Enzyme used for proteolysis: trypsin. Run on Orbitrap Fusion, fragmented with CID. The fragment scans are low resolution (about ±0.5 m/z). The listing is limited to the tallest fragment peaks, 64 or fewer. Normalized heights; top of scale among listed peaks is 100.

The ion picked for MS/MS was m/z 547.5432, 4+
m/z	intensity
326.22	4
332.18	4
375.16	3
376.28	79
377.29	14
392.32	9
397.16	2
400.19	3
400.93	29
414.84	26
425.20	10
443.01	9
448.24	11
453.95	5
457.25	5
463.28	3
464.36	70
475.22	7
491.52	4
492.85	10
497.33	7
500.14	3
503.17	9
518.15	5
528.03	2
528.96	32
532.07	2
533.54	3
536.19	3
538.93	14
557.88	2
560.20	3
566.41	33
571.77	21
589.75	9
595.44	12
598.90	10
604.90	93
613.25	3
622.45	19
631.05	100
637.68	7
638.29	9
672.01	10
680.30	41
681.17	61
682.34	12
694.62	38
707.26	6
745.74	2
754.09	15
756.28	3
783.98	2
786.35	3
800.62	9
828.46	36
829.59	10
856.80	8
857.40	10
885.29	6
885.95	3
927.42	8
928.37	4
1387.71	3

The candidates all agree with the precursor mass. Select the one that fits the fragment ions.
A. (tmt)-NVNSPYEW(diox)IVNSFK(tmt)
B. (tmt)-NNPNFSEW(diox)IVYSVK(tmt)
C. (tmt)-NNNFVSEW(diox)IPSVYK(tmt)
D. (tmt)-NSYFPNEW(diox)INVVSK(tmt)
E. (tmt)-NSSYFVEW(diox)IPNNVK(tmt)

The answer is E. Totals of matched b and y ions: 2 for A, 2 for B, 3 for C, 2 for D and 15 for E.

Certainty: 0.90
Peak labels: [(376.28, "y1"), (377.29, "y1 isotope"), (400.93, "y5²⁺"), (414.84, "b5²⁺"), (464.36, "b6²⁺"), (475.22, "y2"), (518.15, "b3"), (528.96, "b7²⁺"), (566.41, "y7²⁺"), (631.05, "y8²⁺"), (638.29, "b8²⁺"), (680.30, "y9²⁺"), (694.62, "b9²⁺"), (754.09, "y10²⁺"), (800.62, "y5"), (828.46, "b5"), (829.59, "b5 isotope"), (857.40, "b12²⁺"), (927.42, "b6"), (928.37, "b6 isotope"), (1387.71, "b9")]